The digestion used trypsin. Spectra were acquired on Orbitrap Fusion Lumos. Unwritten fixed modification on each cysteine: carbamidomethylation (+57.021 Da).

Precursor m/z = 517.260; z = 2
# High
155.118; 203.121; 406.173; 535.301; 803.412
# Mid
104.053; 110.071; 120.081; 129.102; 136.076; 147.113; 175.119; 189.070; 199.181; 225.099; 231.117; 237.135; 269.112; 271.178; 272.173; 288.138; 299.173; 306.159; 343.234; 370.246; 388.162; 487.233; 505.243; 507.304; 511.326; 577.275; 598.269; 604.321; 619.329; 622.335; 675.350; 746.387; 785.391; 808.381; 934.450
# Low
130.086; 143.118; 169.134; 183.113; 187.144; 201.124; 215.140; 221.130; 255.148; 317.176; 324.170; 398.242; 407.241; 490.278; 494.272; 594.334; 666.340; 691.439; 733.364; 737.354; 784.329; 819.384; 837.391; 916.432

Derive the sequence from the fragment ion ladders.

Converting the precursor at m/z 517.260 (2+) to neutral mass gives 1032.505 Da.

y series, C-terminal end first, starting from the mass of water plus a proton (19.018):
y2 269.112: +250.094 = a mass that would fit S + Y
y3 406.173: +137.061 = H
y4 505.243: +99.070 = V
y6 675.350: +170.107 = a mass that would fit A + V, or G + L/I
y7 746.387: +71.037 = A
y8 803.412: +57.025 = G
y9 934.450: +131.038 = M
Spacing between the final y ion and MH+: 99.06 = V

b ladder, starting at 1.007 for a proton, read from the N-terminus:
b2 231.117: +230.110 = a mass that would fit E + T, or M + V
b3 288.138: +57.021 = G

What the steps support is VMGA[170.107 Da]VH[250.094 Da]; they leave the rest open.

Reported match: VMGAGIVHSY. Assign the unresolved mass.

170.107 = GI (calculated 170.106)
250.094 = SY (calculated 250.095)
Total: 1032.506 Da calculated, 1032.505 Da from the precursor.

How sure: confident, 99%
Annotation: 104.053: imm M, 110.071: imm H, 136.076: imm Y, 189.070: internal-MG, 203.121: a2+, 225.099: internal-HS, 231.117: b2+, 237.135: internal-VH, 269.112: y2+, 288.138: b3+, 299.173: internal-GAGI, 306.159: internal-VHS-H2O, 324.170: internal-VHS, 388.162: y3-H2O+, 406.173: y3+, 407.241: internal-GIVH, 487.233: y4-H2O+, 505.243: y4+, 675.350: y6+, 746.387: y7+, 785.391: y8-H2O+, 803.412: y8+, 916.432: y9-H2O+, 934.450: y9+